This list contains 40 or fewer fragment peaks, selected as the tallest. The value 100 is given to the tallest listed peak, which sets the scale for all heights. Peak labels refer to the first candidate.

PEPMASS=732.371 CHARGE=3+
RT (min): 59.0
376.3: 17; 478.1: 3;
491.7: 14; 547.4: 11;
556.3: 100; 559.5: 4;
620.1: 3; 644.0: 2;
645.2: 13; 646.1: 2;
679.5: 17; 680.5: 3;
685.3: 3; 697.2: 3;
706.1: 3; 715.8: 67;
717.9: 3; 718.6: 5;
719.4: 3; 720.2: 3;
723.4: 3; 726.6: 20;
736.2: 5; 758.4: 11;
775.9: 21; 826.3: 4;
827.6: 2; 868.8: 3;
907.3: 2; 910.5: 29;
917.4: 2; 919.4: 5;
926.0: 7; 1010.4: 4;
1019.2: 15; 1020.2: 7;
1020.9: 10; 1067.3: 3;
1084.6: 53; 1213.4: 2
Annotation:
* 376.3 = y1
* 491.7 = y6²⁺ or y2
* 547.4 = y7-H2O²⁺
* 556.3 = y7²⁺
* 645.2 = b4
* 646.1 = b4 M+1
* 679.5 = y4
* 680.5 = y4 M+1
* 685.3 = b10²⁺
* 726.6 = parent-H2O³⁺
* 758.4 = b5
* 775.9 = y11²⁺
* 826.3 = y5
* 868.8 = y13²⁺
* 910.5 = b14²⁺
* 926.0 = y14²⁺
* 1084.6 = b8
Plausible peptides:
* [+229.1629]-DNGELPNDERFSTDK[+229.1629] - firm, 99%
Formula: C87[13C]8H149N23[15N]2O34
Monoisotopic mass: 2194.0908 Da
Matched intensity: 68%
Bond coverage: 8 of 14
Source protein: Neuronal cell adhesion molecule (Nrcam, Q810U4)
Residues: 578-592
Species: Mus musculus
Precursor neutral mass: 2194.091 Da

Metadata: Sample source (organism): Mus musculus. The study asks how loss of sacsin, the protein mutated in the inherited cerebellar ataxia ARSACS, causes cellular deficits. Sacsin knockout and wild type human SH-SY5Y cells and mouse primary cortical neurons were profiled by proteome, phosphoproteome, kinome and surfaceome analyses. The single run here is a TMT-multiplexed primary neuron proteome search result that combines both genotypes. Enzymatic digestion was performed using trypsin. Fragmentation mode: CID. Fragment m/z values are accurate only to about 0.5.